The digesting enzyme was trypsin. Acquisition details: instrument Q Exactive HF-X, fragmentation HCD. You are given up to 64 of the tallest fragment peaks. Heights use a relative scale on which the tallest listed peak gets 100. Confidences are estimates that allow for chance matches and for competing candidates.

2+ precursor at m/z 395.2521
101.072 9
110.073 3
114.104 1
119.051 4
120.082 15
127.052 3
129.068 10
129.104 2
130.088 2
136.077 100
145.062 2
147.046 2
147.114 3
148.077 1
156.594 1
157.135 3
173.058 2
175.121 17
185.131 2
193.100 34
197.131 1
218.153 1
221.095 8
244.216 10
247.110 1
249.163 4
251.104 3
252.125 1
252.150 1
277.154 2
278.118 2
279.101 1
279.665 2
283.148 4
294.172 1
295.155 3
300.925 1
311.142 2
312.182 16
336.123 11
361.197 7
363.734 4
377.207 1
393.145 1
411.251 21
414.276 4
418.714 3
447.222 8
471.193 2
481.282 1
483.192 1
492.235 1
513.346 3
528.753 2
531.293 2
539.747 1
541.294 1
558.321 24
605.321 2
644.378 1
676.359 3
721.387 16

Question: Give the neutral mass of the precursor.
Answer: (m/z − 1.00728) × 2 = 788.490 Da.

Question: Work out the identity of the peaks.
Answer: 147.114 -> y1; 218.153 -> y2; 414.276 -> y4; 513.346 -> y5; 277.154 -> b2; 129.104 -> y1-H2O; 130.088 -> y1-NH3; 249.163 -> a2; 136.077 -> imm. Y

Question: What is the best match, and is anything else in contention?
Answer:
- YLVPVAK 95%

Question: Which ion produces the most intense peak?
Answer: For m/z 136.077, the assignment is imm. Y: the immonium ion of tyrosine.

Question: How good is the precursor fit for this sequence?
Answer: Calculated m/z: 395.2471; error: +12.7 ppm.

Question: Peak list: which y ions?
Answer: y1, y2, y4 and y5.